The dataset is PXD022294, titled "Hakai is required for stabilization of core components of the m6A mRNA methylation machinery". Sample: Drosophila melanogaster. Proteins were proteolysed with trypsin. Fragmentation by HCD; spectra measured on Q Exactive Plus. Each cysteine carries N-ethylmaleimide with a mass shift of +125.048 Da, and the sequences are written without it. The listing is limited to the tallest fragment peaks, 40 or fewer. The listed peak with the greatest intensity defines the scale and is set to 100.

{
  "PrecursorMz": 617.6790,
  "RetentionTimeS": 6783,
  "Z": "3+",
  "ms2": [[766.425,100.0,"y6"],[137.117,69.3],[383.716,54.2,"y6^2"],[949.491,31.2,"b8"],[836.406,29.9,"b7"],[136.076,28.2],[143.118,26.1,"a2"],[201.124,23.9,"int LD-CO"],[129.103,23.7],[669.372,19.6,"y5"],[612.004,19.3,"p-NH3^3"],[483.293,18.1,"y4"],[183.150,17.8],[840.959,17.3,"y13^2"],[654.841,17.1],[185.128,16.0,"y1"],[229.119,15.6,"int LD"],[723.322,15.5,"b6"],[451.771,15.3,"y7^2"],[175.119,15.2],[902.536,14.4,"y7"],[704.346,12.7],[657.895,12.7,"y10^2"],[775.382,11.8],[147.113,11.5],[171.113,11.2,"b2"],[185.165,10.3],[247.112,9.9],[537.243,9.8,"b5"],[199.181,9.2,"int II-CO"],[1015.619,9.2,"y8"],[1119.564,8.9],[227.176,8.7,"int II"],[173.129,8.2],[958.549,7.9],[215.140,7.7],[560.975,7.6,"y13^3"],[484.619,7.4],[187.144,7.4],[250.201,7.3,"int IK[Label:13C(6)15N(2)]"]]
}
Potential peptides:
1. GLDNHWIIK[Label:13C(6)15N(2)]PWNLAR[Label:13C(6)15N(4)] (0.99)
Modified residues: a heavy SILAC label on K9 and a heavy SILAC label on R15
Error: +4.4 ppm
Bonds covered: 9 of 14
From protein: LD38689p (TTLL12, Q7JVG6)
Residues: 391-405
Protein's organism: Drosophila melanogaster
Measured neutral mass: 1850.015 Da
Stretches of unproven order: G1-L2, D3-H5, N12-A14